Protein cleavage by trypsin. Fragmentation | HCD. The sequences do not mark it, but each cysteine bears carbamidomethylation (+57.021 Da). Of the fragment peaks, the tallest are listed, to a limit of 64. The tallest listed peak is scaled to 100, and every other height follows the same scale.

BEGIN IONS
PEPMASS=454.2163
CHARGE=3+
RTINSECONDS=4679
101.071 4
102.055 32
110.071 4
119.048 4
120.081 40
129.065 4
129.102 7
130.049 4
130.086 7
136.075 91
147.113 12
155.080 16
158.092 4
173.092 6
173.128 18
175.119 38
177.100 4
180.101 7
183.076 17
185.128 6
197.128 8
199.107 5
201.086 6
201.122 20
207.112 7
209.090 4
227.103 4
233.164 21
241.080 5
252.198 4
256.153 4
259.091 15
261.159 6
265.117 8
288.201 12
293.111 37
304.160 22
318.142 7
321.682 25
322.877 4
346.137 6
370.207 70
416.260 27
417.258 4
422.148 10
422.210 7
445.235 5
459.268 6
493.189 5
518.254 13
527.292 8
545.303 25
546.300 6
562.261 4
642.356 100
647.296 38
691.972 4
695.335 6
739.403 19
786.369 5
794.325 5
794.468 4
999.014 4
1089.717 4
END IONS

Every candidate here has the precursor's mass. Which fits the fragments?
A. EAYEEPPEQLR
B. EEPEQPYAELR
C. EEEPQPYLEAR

A, that is, EAYEEPPEQLR.

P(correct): 0.99
Marked peaks: immonium Q = 101.07 | a1+ = 102.06 | immonium Y = 136.08 | y1-NH3+ = 158.09 | a2+ = 173.09 | y1+ = 175.12 | b2-H2O+ = 183.08 | int(EP-CO) = 199.11 | b2+ = 201.09 | int(EP-H2O) = 209.09 | int(EP) = 227.10 | int(EE-H2O) = 241.08 | int(EE) = 259.09 | int(YE-CO) = 265.12 | y2+ = 288.20 | int(YE) = 293.11 | y5++ = 321.68 | b3-H2O+ = 346.14 | y6++ = 370.21 | y3+ = 416.26 | b4+ = 493.19 | y4-H2O+ = 527.29 | y4+ = 545.30 | y5+ = 642.36 | y6+ = 739.40